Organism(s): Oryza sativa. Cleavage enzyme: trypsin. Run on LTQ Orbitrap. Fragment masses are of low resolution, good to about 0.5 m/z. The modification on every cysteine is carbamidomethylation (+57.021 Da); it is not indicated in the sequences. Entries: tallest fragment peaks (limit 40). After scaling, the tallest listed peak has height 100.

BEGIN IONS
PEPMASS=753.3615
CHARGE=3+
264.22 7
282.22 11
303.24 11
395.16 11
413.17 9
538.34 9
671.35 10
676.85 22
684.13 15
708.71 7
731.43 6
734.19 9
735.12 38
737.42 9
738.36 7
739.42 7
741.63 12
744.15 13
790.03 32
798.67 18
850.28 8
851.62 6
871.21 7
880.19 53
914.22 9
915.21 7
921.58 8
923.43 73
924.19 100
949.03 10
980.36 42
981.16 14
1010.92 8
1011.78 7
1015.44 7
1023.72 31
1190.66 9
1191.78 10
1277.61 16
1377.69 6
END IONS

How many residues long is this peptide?
Number of residues: 19.

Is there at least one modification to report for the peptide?
No modification to report.

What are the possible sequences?
DPSLSYQTGDYWSQIVDKR
Est. probability: 0.99
Runners-up: none

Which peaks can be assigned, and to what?
282.22  b3-H2O
303.24  y2
395.16  b4-H2O
413.17  b4
676.85  y17-H2O+++
684.13  y11++
734.19  y12++
798.67  y13++
880.19  y14++
923.43  y15++
980.36  y16++
1023.72  y17++

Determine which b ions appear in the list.
b4.

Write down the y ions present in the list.
y2, y11, y12, y13, y14, y15, y16 and y17.

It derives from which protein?
Insulinase containing protein, expressed (LOC_Os03g21810, Q10LS9), residues 941 to 959; the same sequence is also encoded elsewhere (other genes: 1).